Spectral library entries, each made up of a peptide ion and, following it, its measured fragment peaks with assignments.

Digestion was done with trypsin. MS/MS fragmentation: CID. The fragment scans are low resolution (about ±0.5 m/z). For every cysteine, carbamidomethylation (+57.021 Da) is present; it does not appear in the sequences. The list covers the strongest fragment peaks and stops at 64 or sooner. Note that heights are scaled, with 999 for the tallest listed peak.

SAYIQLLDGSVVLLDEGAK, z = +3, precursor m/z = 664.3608
[404.3, 412] "y4"
[422.7, 193] "y8(2+)"
[466.3, 297]
[475.2, 295]
[517.3, 271]
[519.3, 838] "y5"
[521.8, 303]
[565.4, 643]
[566.2, 185]
[574.1, 184]
[575.1, 260]
[596.8, 189]
[610.9, 189]
[612.9, 222]
[613.8, 206]
[615.0, 543] "b12-H2O(2+)"
[619.4, 189]
[623.0, 317]
[623.7, 781] "b12(2+)"
[624.3, 476]
[629.0, 362]
[630.5, 224]
[632.3, 999] "y6"
[633.4, 362] "y6+i"
[634.4, 182]
[638.3, 426]
[643.5, 281]
[645.6, 243]
[646.4, 702]
[647.3, 759]
[648.3, 629]
[650.8, 208]
[652.2, 938]
[653.0, 467]
[654.7, 552]
[655.6, 703]
[680.6, 804] "b13(2+)"
[684.4, 180]
[716.6, 198]
[737.0, 734] "b14(2+)"
[737.8, 314]
[745.4, 603] "y7"
[746.4, 313] "y7+i"
[763.4, 438]
[779.0, 207] "y15(2+)"
[783.4, 240]
[789.5, 368] "b7"
[794.9, 368]
[798.1, 378]
[799.1, 178]
[835.6, 182] "y16(2+)"
[840.1, 240]
[844.4, 594] "y8"
[873.1, 290]
[908.7, 238]
[917.5, 453] "y17(2+)"
[923.2, 485] "b18(2+)"
[929.4, 334]
[949.5, 457]
[950.4, 283]
[1042.4, 301]
[1043.4, 193]
[1129.5, 209]
[1246.7, 232] "b12"
Conf.: high